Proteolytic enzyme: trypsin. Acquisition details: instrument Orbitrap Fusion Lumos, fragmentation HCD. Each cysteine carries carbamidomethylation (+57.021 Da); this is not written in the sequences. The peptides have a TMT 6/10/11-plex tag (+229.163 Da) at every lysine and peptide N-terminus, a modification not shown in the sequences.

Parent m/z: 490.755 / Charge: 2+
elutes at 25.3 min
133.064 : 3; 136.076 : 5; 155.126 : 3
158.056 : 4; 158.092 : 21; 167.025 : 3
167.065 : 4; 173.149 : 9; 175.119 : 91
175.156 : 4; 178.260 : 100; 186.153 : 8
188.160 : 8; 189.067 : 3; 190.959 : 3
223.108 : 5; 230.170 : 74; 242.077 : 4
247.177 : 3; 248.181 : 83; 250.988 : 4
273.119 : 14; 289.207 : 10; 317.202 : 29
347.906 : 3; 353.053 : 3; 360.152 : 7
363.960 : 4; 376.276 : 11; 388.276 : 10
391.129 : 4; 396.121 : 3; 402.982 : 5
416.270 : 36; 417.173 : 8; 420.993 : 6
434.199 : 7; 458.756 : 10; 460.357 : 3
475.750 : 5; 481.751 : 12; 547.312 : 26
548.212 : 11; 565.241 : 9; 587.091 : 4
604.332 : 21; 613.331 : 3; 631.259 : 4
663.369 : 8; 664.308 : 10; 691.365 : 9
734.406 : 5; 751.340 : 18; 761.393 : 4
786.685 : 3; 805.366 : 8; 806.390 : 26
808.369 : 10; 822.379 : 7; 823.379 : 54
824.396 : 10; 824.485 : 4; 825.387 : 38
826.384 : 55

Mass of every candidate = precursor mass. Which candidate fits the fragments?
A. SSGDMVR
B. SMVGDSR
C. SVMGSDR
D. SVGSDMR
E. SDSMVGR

C, SVMGSDR. b and y ions that find a matching peak: 4 for A, 7 for B, 10 for C, 6 for D and 4 for E.

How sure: very high
Peak labels:
175.12	y1
434.20	y4
565.24	y5
664.31	y6
317.20	b1
416.27	b2
547.31	b3
604.33	b4
691.37	b5
806.39	b6
158.09	y1-NH3
273.12	y2-NH3
360.15	y3-NH3
417.17	y4-NH3
548.21	y5-NH3
289.21	a1
388.28	a2
663.37	a5
481.75	parent-H2O(2+)
391.13	internal-MGSD
230.17	whole tag